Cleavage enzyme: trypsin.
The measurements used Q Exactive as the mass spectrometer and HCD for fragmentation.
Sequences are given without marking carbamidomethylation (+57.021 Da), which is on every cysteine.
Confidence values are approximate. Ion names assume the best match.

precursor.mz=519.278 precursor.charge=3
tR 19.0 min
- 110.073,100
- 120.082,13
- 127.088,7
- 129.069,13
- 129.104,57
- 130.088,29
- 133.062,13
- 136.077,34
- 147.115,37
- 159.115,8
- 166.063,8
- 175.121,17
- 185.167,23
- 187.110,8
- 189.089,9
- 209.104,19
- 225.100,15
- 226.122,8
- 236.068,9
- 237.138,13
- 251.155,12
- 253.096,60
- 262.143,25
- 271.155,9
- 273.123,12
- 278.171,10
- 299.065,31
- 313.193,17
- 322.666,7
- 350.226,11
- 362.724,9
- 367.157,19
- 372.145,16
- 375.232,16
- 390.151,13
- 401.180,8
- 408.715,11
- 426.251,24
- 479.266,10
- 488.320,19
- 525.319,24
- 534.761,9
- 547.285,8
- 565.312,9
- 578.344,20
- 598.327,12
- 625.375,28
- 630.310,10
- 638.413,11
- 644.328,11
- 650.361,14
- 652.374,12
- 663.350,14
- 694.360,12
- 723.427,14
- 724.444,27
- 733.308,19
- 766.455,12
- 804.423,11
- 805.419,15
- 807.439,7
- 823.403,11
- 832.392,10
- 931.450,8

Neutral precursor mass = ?
Neutral mass = 3 × (m/z − 1.00728) = 1554.812 Da.

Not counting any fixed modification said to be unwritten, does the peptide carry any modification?
No modifications to list.

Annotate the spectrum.
110.073 [H immonium], 253.096 [b_2], 129.104 [y_1-H2O], 147.115 [y_1], 130.088 [y_1-NH3], 625.375 [y_5], 724.444 [y_6], 262.143 [y_2], 367.157 [b_7²⁺], 733.308 [b_7], 488.320 [y_4], 313.193 [y_5²⁺], 372.145 [b_3-H2O], 375.232 [y_3], 225.100 [a_2], 390.151 [b_3], 273.123 [internal TNG], 652.374 [y_12²⁺], 350.226 [internal VHL], 479.266 [internal HLID], 832.392 [b_8], 362.724 [y_6²⁺], 534.761 [b_10²⁺], 931.450 [b_9]

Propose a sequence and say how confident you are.
- DHHATNGVVHLIDK | 99%

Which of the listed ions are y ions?
y1, y2, y3, y4, y5, y6 and y12.

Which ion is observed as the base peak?
mz=110.073; ion=H immonium; description=the immonium ion of histidine

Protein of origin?
Transforming growth factor-beta-induced protein ig-h3 (TGFBI, Q15582), residues 221 to 234.